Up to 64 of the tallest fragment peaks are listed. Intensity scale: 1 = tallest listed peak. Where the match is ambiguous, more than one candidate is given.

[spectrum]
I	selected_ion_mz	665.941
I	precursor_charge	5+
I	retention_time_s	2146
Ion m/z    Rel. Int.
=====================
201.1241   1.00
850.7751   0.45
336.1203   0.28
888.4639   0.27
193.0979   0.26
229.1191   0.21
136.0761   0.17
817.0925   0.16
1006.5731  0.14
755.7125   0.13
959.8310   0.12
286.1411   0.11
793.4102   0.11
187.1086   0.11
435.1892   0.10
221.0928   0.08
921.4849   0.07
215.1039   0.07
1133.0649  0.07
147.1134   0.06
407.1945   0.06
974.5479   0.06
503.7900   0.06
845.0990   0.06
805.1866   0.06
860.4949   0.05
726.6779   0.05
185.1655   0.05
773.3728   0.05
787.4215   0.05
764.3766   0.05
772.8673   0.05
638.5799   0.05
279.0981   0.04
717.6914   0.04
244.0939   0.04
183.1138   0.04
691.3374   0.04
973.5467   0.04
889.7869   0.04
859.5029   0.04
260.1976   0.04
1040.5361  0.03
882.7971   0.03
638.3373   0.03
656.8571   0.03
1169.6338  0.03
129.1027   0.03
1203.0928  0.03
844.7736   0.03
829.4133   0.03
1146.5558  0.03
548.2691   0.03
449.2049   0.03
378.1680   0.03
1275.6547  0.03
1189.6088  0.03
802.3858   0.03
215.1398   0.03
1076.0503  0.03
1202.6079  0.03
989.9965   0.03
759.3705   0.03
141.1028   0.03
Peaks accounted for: 147.11 [y1] | 260.20 [y2] | 1006.57 [y9] | 503.79 [y9++] | 1169.63 [y10] | 990.00 [y16++] | 1040.54 [y17++] | 1076.05 [y18++] | 717.69 [y18+++] | 1133.06 [y19++] | 755.71 [y19+++] | 1189.61 [y20++] | 793.41 [y20+++] | 817.09 [y21+++] | 1275.65 [y22++] | 850.78 [y22+++] | 888.46 [y23+++] | 959.83 [y25+++] | 229.12 [b2] | 286.14 [b3] | 449.20 [b4] | 129.10 [y1-H2O] | 201.12 [a2] | 187.11 [int DV-CO] | 193.10 [int GY-CO] | 215.10 [int DV] | 215.14 [int IT] | 221.09 [int GY] | 279.10 [int YD] | 336.12 [int GYD] | 378.17 [int YDV] | 435.19 [int GYDV] | 136.08 [immonium Y]
Ranking:
* DLGYDVITAINATHDRTHYYPGHDNLLIK - confident
PTMs: none | Calculated monoisotopic mass: 3324.6527 Da | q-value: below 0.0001 | Source protein: NADPH-dependent 2,4-dienoyl-CoA reductase, sulfur reductase (SAMN02745219_01747, A0A1M6GIJ0) | Location: 357-385 | Observed mass: 3324.669 Da

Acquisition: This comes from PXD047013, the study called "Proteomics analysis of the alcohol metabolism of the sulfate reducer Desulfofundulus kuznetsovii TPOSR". Sample source (organism): Desulfofundulus sp. TPOSR. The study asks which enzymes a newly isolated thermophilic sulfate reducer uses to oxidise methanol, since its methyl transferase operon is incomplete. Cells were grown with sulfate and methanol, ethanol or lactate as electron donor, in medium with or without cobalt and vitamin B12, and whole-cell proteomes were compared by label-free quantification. Sample details: strain: TPOSR (DSM 110707); genome: GCF_011393055.1; material: cells; treatment: lactate (20 mM) as electron donor; time: mid-exponential phase. The peptides result from digestion with trypsin. Instrument: Orbitrap Exploris 480, HCD.